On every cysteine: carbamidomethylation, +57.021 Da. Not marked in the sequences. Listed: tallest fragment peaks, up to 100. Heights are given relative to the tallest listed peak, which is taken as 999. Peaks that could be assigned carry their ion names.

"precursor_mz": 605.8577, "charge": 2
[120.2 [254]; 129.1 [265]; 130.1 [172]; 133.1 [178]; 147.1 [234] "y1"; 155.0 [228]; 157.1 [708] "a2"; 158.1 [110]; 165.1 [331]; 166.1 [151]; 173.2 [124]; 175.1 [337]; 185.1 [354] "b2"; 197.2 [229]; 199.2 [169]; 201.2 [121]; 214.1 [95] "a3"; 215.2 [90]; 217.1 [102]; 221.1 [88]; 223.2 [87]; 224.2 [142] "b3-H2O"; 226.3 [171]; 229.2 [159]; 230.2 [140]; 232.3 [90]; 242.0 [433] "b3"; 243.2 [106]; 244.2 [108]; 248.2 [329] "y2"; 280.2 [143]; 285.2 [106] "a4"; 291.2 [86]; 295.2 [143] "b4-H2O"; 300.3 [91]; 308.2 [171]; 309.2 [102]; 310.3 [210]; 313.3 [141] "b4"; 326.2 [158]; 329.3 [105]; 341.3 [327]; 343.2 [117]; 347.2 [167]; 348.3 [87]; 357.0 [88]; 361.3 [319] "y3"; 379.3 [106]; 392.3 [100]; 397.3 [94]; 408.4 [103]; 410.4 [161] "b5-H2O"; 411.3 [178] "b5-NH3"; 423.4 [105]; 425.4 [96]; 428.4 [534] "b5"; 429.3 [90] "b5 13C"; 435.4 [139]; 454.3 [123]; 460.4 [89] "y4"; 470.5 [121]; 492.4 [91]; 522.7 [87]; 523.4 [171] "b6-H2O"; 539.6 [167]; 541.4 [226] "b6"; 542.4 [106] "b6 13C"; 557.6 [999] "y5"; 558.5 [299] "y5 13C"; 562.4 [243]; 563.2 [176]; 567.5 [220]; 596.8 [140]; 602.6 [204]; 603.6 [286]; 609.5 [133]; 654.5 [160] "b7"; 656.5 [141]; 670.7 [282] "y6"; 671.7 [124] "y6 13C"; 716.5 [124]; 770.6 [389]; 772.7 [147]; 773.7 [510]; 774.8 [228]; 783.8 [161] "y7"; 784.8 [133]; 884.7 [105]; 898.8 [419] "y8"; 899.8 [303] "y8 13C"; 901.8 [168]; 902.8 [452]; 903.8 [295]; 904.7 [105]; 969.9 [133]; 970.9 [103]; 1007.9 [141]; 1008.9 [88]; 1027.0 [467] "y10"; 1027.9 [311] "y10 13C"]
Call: SPGAN(deam)LLPVLTK - firm
PTMs: deamidation on N5; Elemental formula: C55H95N13O17; Theoretical neutral mass: 1209.6969 Da; Intensity explained: 41%; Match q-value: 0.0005; Measured neutral mass: 1209.701 Da; Order taken from the database: S1-P2

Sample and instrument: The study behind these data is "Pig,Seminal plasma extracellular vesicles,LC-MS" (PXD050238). This sample is of Sus scrofa domesticus origin. Proteomics of seminal plasma extracellular vesicles from boars with extremely high or low sperm motility, to find protein biomarkers related to sperm motility. Twelve boars were studied, six per motility group. Sample details: strain: Yorkshire; material: seminal plasma extracellular vesicles; extract: ultracentrifugation-isolated vesicles, urea lysis, FASP trypsin digest. The digest was prepared with trypsin. The mass spectrometer used was Orbitrap Fusion, with HCD as the fragmentation method. Fragment masses are of low resolution, good to about 0.5 m/z.